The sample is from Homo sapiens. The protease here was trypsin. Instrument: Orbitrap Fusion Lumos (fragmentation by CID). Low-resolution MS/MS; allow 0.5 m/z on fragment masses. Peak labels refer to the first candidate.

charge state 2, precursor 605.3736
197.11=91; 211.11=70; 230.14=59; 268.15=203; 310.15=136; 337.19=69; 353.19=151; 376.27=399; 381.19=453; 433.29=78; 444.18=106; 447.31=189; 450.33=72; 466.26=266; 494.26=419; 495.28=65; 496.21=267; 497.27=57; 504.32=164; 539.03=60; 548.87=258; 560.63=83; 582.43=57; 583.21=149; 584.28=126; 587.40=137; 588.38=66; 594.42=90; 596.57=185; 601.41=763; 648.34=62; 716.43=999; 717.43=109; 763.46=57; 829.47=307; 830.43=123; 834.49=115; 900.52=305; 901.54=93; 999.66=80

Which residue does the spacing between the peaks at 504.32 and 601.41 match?
For a gap of 97.09, the match is proline (P), with residue mass 97.05.

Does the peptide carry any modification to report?
Yes. To report: a TMT 6/10/11-plex tag on K10.

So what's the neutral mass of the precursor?
Subtract 1.00728 from the m/z and multiply the result by 2: 1208.733 Da.

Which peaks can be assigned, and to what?
376.27 y1, 447.31 y2, 504.32 y3, 601.41 y4, 716.43 y5, 829.47 y6, 900.52 y7, 999.66 y8, 548.87 y9^2, 211.11 b2, 310.15 b3, 381.19 b4, 494.26 b5, 763.46 b8, 834.49 b9, 353.19 a4, 596.57 precursor-H2O^2, 495.28 b5 isotope, 717.43 y5 isotope, 830.43 y6 isotope, 901.54 y7 isotope

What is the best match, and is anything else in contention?
LPVALDPGAK[+229.1629], 99%

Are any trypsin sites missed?
There are none.

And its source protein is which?
Dolichyl-diphosphooligosaccharide--protein glycosyltransferase subunit 1 (RPN1, P04843), residues 117 to 126.

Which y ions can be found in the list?
y1, y2, y3, y4, y5, y6, y7, y8 and y9.